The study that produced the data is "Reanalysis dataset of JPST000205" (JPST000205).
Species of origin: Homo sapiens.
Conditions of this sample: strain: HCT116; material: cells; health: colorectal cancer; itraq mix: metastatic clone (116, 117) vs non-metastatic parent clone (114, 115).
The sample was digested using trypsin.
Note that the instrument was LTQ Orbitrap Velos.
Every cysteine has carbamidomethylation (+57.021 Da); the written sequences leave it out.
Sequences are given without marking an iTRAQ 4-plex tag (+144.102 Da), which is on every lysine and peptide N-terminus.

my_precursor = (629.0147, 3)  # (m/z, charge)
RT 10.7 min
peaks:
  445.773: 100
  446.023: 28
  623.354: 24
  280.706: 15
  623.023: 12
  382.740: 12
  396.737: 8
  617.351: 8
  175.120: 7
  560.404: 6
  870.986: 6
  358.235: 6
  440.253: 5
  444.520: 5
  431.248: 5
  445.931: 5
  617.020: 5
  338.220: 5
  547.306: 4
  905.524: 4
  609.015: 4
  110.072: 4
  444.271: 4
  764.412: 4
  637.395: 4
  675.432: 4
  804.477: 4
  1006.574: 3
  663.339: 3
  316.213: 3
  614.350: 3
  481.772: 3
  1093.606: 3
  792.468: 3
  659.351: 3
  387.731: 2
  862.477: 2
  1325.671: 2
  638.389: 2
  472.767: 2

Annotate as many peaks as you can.
175.120: y1 | 560.404: y3 | 280.706: y3++ | 675.432: y4 | 338.220: y4++ | 804.477: y5 | 905.524: y6 | 1006.574: y7 | 1093.606: y8 | 547.306: y8++ | 659.351: y10++ | 358.235: b2 | 792.468: b6 | 396.737: b6++ | 440.253: b7++ | 1325.671: b11 | 663.339: b11++ | 637.395: b5-H2O | 387.731: b6-H2O++ | 862.477: b7-NH3 | 431.248: b7-H2O++ | 481.772: b8-H2O++ | 623.023: prec-H2O+++ | 623.354: prec-NH3+++ | 110.072: immonium H

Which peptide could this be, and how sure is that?
GRPISHSTTEDLKR (confidence 0.90)

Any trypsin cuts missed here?
Missed cleavage count: 1; located after K13.

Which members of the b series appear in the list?
b2, b6, b7 and b11.